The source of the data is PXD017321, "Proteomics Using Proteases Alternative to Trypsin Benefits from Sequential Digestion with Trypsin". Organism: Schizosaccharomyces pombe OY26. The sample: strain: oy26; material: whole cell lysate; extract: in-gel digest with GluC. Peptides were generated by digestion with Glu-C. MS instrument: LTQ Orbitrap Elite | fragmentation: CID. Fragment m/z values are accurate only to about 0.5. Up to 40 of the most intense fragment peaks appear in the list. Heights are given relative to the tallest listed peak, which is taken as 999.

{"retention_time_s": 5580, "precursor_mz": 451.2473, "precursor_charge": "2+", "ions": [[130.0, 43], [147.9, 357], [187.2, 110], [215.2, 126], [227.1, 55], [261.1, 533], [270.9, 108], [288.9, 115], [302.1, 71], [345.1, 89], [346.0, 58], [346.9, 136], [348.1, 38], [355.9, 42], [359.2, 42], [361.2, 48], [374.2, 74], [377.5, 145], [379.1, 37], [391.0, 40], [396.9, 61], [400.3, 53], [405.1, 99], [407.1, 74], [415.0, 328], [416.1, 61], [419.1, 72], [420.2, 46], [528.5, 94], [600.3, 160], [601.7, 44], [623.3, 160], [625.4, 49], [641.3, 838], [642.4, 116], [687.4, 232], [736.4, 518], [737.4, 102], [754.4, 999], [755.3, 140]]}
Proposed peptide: TLSPEILE - 99%
Mods: none
Formula: C40H68N8O15
Calculated mass: 900.4804 Da
Intensity explained: 70%
Bond coverage: 5 of 7
Marked peaks: y1-H2O (130.0), y1 (147.9), a2 (187.2), b2 (215.2), y2 (261.1), b3 (302.1), y3 (374.2), y5 (600.3), b6-H2O (623.3), b6 (641.3), b6 isotope (642.4), y6 (687.4), b7-H2O (736.4), b7-H2O isotope (737.4), b7 (754.4), b7 isotope (755.3)